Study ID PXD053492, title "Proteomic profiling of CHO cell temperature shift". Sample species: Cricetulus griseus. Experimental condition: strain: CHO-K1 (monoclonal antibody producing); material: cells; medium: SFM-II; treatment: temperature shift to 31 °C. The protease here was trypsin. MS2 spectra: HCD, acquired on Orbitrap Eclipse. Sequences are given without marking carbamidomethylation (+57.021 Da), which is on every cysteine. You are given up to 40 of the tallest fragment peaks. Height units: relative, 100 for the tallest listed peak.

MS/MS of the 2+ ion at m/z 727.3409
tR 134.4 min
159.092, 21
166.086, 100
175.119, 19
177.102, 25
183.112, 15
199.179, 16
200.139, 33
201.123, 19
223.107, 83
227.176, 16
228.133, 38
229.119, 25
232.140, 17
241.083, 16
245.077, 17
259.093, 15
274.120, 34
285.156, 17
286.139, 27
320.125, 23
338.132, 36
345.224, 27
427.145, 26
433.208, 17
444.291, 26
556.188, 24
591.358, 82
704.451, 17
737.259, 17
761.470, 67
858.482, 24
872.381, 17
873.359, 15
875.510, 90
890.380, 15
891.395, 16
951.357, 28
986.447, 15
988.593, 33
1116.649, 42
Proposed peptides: {"NLTQCSWLLDGF": "high"}
PTMs: only the fixed ones
Calculated monoisotopic mass: 1452.6708 Da
Precursor error: -2.4 ppm
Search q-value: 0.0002
Source protein: GTP:AMP phosphotransferase AK3, mitochondrial (Ak3, G3HS21)
Location: 81-92
Taxon: Cricetulus griseus
Neutral mass: 1452.667 Da
Peptide ends: one end was not made by the enzyme
Peak annotations: {"imm(W)": 159.09, "y1": 166.09, "a2": 200.14, "y2": 223.11, "b2": 228.13, "int(LDG)": 286.14, "y3-H2O": 320.13, "y3": 338.13, "y4-H2O": 433.21, "b7-NH3": 873.36, "b7": 890.38}